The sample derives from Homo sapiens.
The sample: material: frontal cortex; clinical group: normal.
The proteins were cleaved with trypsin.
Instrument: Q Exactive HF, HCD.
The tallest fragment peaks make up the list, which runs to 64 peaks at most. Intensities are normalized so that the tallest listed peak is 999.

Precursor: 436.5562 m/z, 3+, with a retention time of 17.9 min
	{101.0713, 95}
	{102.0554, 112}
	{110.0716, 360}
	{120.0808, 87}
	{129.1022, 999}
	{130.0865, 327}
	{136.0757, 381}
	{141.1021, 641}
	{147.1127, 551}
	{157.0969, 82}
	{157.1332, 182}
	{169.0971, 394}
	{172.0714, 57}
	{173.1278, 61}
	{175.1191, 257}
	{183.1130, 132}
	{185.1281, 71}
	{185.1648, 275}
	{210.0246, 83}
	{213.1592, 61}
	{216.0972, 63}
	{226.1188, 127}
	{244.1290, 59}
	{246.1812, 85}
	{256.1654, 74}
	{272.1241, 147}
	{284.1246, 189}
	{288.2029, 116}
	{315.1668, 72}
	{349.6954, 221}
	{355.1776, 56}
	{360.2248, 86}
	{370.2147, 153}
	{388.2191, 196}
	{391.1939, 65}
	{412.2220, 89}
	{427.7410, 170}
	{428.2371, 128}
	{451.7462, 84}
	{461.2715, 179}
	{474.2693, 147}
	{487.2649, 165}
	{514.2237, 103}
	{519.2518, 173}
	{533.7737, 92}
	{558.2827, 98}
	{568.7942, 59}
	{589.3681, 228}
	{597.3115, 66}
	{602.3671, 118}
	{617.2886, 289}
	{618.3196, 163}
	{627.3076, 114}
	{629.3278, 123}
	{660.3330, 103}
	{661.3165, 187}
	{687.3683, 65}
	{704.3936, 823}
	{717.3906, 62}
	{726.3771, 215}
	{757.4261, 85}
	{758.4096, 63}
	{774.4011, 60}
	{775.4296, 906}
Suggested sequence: NGYAYHKGELR (confidence 0.99)
PTMs: none | Elemental formula: C58H86N18O17 | Precursor error: +3.8 ppm | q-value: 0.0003 | Species: Homo sapiens | Order not shown by the fragments: G8-E9
Peak labels:
mz,ion
175.1191,y(1)
288.2029,y(2)
474.2693,y(4)
602.3671,y(5)
370.2147,y(6)²⁺
451.7462,y(7)²⁺
487.2649,y(8)²⁺
568.7942,y(9)²⁺
597.3115,y(10)²⁺
172.0714,b(2)
102.0554,immonium E
110.0716,immonium H
136.0757,immonium Y